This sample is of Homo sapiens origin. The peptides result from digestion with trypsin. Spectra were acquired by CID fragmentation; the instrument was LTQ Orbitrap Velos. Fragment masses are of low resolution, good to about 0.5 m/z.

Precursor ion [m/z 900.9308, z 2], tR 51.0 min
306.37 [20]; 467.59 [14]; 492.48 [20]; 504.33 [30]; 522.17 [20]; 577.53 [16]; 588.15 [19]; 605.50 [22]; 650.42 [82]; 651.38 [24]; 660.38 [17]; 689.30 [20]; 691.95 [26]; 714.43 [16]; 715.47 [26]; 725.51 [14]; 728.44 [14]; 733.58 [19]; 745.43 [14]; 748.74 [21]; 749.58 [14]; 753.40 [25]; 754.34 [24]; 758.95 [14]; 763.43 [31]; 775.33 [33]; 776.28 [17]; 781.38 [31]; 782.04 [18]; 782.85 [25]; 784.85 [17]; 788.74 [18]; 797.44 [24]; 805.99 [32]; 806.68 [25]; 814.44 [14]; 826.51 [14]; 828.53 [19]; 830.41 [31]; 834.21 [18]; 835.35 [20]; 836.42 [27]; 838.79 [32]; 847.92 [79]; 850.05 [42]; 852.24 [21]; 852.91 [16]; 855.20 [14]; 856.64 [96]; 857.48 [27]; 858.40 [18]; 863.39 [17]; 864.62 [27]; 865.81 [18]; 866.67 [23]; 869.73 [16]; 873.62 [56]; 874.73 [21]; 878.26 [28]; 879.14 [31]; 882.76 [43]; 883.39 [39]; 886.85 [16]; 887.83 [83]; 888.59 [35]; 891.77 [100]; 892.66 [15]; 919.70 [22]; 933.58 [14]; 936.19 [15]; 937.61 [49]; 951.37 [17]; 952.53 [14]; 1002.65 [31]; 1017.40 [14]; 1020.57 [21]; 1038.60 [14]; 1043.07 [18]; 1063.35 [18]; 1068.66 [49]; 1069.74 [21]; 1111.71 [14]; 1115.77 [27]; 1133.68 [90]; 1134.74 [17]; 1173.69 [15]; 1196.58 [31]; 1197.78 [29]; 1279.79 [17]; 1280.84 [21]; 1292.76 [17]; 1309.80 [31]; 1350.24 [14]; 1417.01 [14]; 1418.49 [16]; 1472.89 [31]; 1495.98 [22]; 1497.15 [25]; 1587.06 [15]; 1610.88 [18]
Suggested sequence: NTLYLQMSSLKSEDTA, probability 99%
Intensity explained: 41%
Bonds covered: 11 of 15
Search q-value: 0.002
Neutral mass: 1799.847 Da
Specificity: one end was not made by the enzyme
Fragment annotation:
mz,ion
306.37,y3
522.17,y5
650.42,y6
763.43,y7
937.61,y9
1068.66,y10
1196.58,y11
1309.80,y12
1472.89,y13
492.48,b4
605.50,b5
733.58,b6
864.62,b7
1038.60,b9
1279.79,b11
1495.98,b13
1610.88,b14
805.99,b14^2+
856.64,b15^2+
504.33,y5-H2O
745.43,y7-H2O
1292.76,y12-NH3
715.47,b6-H2O
933.58,b8-H2O
1020.57,b9-H2O
1133.68,b10-H2O
577.53,a5
891.77,parent-H2O^2+
651.38,y6 13C
865.81,b7 13C
1069.74,y10 13C
1134.74,b10-H2O 13C
1197.78,y11 13C
1497.15,b13 13C